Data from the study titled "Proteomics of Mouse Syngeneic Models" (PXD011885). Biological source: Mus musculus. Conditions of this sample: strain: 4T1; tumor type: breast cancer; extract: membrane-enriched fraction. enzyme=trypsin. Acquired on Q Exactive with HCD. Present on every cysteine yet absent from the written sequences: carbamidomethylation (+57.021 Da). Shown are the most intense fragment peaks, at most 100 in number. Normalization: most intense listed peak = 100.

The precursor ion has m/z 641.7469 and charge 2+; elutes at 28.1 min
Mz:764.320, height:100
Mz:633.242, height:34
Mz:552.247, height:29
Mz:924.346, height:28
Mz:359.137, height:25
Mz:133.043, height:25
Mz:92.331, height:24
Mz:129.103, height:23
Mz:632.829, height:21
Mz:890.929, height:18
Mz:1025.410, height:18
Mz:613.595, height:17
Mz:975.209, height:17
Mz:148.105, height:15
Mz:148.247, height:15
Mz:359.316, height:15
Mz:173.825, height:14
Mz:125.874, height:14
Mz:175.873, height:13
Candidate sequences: {"CPTCPDACSSK": "90%"}
Molecular formula: C48H79N15O20S3
Monoisotopic mass: 1281.4788 Da
Matched intensity: 61%
Bonds covered: 4 of 10
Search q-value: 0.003
From protein: Integrin beta-5 (Itgb5, O70309)
Protein positions: 628-638
Measured neutral mass: 1281.479 Da
Fragment annotation: y1-H2O+ 129.103, a1+ 133.043, b3+ 359.137, y5+ 552.247, precursor-NH3++ 633.242, y7+ 764.320, y8+ 924.346, y9+ 1025.410